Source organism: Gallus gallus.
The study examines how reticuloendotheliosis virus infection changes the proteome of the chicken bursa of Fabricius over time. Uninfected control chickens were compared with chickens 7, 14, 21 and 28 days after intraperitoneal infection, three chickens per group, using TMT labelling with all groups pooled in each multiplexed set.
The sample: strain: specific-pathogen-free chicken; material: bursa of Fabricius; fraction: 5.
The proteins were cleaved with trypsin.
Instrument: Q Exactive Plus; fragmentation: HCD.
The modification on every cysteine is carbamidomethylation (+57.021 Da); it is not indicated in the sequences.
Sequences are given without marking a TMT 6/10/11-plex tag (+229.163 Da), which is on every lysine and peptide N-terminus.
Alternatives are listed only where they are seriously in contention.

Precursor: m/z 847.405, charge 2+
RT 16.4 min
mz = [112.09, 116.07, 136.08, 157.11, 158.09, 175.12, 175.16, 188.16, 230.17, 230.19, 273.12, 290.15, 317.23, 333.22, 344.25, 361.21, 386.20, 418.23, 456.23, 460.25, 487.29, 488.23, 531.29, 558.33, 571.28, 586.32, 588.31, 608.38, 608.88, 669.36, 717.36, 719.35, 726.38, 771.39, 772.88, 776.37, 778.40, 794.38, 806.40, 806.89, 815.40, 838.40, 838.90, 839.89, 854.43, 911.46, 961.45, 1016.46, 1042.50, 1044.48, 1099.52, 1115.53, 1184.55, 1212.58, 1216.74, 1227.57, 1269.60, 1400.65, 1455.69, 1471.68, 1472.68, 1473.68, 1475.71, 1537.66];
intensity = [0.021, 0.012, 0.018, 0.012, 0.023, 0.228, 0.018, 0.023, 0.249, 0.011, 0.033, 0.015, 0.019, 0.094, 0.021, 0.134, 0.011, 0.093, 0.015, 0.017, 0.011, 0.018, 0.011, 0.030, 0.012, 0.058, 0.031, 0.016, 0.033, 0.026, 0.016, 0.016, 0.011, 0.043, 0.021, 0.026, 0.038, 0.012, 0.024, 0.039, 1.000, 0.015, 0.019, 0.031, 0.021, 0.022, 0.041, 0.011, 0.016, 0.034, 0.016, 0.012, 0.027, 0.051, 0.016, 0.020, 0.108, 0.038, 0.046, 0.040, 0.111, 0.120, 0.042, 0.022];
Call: MGPAM[Oxidation]GQGMGAGIDR
Match confidence: 99%
Theoretical neutral mass: 1692.7949 Da
Explained intensity: 75%
Backbone bonds with an ion: 11 of 14
Source protein: Heterogeneous nuclear ribonucleoprotein M (HNRNPM, A0A8V1AIA0)
Position in protein: 638-652
Neutral mass: 1692.795 Da
Residues whose order the peaks leave open: P3-A4, G6-Q7, G12-I13
Ion assignments: 112.09 immonium R-NH3, 157.11 y1-H2O+, 158.09 y1-NH3+, 175.12 y1+, 230.17 tag ion, 273.12 y2-NH3+, 290.15 y2+, 333.22 a1+, 361.21 b1+, 386.20 y3-NH3+, 418.23 b2+, 460.25 y4+, 487.29 a3+, 531.29 y5+, 558.33 a4+, 571.28 y6-NH3+, 586.32 b4+, 588.31 y6+, 669.36 b5-CH4SO+, 719.35 y7+, 726.38 b6-CH4SO+, 776.37 y8+, 815.40 precursor-CH4SO++, 838.40 precursor-H2O++, 838.90 precursor-H2O++ 13C, 854.43 b7-CH4SO+, 911.46 b8-CH4SO+, 961.45 y10+, 1042.50 b9-CH4SO+, 1044.48 y11-CH4SO+, 1099.52 b10-CH4SO+, 1115.53 y12-CH4SO+, 1212.58 y13-CH4SO+, 1227.57 b12-CH4SO+, 1269.60 y14-CH4SO+, 1455.69 b14-CH4SO+